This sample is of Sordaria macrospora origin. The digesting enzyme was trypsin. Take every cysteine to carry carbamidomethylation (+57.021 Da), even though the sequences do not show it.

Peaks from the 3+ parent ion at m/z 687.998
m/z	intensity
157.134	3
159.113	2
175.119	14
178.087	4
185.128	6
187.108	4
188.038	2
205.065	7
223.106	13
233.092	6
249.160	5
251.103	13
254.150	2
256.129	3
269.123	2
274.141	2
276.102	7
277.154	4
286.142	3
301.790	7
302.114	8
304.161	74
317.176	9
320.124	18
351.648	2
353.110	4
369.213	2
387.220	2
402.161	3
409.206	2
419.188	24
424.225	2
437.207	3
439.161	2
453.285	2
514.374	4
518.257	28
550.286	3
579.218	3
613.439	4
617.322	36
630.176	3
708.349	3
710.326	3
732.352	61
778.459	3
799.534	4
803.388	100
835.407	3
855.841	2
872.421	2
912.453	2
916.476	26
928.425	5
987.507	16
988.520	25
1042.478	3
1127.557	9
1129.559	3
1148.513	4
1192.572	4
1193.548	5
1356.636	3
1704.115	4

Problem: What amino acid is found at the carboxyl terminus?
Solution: Arginine, written R.

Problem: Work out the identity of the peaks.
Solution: 175.119 (y1) | 304.161 (y2) | 419.188 (y3) | 518.257 (y4) | 617.322 (y5) | 732.352 (y6) | 803.388 (y7) | 916.476 (y8) | 987.507 (y9) | 251.103 (b2) | 437.207 (b4) | 550.286 (b5) | 708.349 (b7) | 402.161 (y3-17) | 233.092 (b2-18) | 320.124 (b3-18) | 223.106 (a2) | 409.206 (a4) | 157.134 (internal AL-28) | 159.113 (internal SV-28) | 185.128 (internal AL) | 187.108 (internal SV) | 205.065 (internal GM[Oxidation]) | 256.129 (internal SSV-18) | 274.141 (internal SSV) | 276.102 (internal GM[Oxidation]A) | 286.142 (internal ADV) | 387.220 (internal SSVL) | 439.161 (internal AYGM[Oxidation])

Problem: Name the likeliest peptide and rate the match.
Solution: YSSVLSAYGM[Oxidation]ALADVVDER, probability 0.99

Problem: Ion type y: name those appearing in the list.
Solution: y1, y2, y3, y4, y5, y6, y7, y8 and y9.

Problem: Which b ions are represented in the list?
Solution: b2, b4, b5 and b7.

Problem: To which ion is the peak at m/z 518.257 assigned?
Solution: It is y4 at m/z 518.257: the last 4 residues (VDER), charge 1+.